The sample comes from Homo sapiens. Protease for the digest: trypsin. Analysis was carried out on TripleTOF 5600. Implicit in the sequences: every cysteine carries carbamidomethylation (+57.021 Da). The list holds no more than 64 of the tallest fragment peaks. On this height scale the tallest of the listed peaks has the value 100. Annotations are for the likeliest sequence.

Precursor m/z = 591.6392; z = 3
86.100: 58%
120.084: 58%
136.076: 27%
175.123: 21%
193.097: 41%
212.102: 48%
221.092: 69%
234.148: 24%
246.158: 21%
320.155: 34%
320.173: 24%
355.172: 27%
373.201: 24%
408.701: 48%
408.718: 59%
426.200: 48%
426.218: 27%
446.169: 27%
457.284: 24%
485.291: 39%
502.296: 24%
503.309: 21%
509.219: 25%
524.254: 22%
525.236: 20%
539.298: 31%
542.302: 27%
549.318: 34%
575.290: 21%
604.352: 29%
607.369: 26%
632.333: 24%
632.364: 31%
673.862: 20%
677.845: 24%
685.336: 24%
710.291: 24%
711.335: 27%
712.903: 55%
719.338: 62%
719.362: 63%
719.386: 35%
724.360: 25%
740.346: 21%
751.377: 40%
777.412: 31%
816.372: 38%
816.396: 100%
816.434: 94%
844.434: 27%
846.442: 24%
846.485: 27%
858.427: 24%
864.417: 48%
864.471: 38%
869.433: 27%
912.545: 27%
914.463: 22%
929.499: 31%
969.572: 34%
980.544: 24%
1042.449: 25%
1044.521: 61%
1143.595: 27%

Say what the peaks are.
- 509.22: y4
- 719.36: y6 +PL
- 816.40: y7 +P
- 408.70: y7^2
- 929.50: y8 +L
- 1044.52: y9 +D
- 1143.60: y10 +V
- 677.85: y12^2 +PN
- 858.43: y15^2 +YVV
- 221.09: b2 +GY
- 320.16: b3 +V
- 844.43: b8
- 193.10: a2
- 816.43: a8
- 426.20: internal-PNVD
- 86.10: immonium L/I
- 136.08: immonium Y

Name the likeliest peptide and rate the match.
GYVVPNVDLPPLCSSR
How sure: 0.99
Runners-up: n/a